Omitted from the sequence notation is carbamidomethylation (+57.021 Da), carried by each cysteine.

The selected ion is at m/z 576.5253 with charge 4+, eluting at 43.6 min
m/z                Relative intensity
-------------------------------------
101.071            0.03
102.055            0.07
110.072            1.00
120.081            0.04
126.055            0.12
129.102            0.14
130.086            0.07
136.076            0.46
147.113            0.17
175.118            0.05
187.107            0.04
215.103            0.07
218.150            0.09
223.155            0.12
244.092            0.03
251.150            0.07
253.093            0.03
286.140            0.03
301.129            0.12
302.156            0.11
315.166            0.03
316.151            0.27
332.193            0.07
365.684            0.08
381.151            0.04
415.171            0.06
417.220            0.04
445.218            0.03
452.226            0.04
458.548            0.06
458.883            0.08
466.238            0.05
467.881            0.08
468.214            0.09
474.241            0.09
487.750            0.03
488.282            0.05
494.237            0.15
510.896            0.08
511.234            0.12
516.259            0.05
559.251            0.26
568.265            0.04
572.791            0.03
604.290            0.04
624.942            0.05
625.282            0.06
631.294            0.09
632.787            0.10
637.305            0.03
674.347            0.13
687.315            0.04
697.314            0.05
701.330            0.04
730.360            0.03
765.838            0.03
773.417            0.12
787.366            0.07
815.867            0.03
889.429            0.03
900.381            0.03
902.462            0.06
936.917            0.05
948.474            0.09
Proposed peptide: HIDGAHVYQNEHEVGEGVNAK
How sure: 0.99
Alternatives: none
Modifications: none
Molecular formula: C98H147N31O34
Error: -0.3 ppm
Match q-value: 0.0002
Protein match: NADP-dependent oxidoreductase domain-containing protein (5564133, A0A903TYS2)
Organism: Aedes aegypti
Neutral mass: 2302.072 Da
Fragment matches:
mz,ion
101.071,immonium Q
102.055,immonium E
110.072,immonium H
129.102,y1-H2O+
130.086,y1-NH3+
136.076,immonium Y
147.113,y1+
218.150,y2+
223.155,a2+
244.092,internal-NE
251.150,b2+
286.140,internal-IDG
315.166,y3-NH3+
316.151,b6++
332.193,y3+
365.684,b7++
381.151,internal-NEH
466.238,a5+
467.881,b12+++
468.214,b12+++ 13C
488.282,y5+
494.237,b5+
510.896,b13+++
511.234,b13+++ 13C
568.265,b10++
624.942,b17+++
625.282,b17+++ 13C
631.294,b6+
632.787,b11++
674.347,y7+
697.314,y13-NH3++
730.360,b7+
765.838,b13++
773.417,y8+
787.366,y14++
902.462,y9+
936.917,b17++

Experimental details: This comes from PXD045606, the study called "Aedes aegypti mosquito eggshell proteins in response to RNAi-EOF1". Sample source (organism): Aedes aegypti aegypti. The proteins had been digested by trypsin. Instrument used: Q Exactive Plus.